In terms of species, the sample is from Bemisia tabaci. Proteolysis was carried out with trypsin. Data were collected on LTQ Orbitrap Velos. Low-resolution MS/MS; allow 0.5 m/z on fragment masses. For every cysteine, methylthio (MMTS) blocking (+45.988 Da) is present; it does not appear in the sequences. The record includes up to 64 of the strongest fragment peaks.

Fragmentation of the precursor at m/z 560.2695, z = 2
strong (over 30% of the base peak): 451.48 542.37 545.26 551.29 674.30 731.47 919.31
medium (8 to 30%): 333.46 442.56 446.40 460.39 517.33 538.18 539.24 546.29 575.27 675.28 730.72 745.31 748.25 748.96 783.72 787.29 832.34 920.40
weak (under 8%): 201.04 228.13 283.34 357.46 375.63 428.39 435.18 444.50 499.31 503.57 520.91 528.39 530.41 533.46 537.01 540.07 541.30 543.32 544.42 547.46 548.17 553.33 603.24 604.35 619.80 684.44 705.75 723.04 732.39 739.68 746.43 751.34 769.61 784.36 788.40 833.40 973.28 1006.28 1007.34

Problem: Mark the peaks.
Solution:
201.04: b2
460.39: y8(2+)
545.26: y4
546.29: y4 iso1
551.29: prec-H2O(2+)
575.27: b6
674.30: y5
675.28: y5 iso1
745.31: y6
746.43: y6 iso1
787.29: b8
788.40: b8 iso1
832.34: y7
833.40: y7 iso1
919.31: y8
920.40: y8 iso1
973.28: b9

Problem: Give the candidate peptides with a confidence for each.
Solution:
#1 LSSSAEPDWK (prob. 99%)

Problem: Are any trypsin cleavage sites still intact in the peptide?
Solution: Missed sites: 0.